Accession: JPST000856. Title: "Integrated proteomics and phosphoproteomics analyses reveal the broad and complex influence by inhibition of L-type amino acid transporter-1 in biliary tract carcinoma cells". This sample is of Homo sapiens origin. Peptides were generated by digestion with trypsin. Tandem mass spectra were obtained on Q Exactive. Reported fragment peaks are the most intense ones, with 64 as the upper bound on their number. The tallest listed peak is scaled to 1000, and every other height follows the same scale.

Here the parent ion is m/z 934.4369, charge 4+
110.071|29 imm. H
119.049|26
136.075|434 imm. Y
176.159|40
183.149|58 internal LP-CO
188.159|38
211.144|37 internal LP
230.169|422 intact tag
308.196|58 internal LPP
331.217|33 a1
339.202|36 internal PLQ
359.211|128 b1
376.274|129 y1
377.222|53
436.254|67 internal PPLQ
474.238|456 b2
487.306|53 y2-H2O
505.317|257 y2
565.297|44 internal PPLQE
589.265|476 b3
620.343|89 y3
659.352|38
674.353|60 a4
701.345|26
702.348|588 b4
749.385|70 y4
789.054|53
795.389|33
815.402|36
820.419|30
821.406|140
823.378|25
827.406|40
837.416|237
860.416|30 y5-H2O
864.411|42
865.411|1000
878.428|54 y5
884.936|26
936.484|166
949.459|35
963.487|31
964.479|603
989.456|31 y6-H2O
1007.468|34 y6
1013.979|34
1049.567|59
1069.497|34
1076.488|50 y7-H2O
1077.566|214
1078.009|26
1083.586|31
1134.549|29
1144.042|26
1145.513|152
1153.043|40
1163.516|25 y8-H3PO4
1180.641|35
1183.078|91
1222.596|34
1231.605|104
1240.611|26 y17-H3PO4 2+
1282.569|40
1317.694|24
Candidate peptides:
* (tmt)-EN(deam)DLY(ph)VLPPLQEEEK(tmt)HS(ph)SEEEDEK(tmt), good, 90%
Elemental formula: C147[13C]12H249N32[15N]3O63P2 | Calculated mass: 3733.7145 Da | Intensity explained: 51% | Bond coverage: 10 of 23 | Organism: Homo sapiens | Neutral mass: 3733.718 Da | Stretches of unproven order: Y5-S18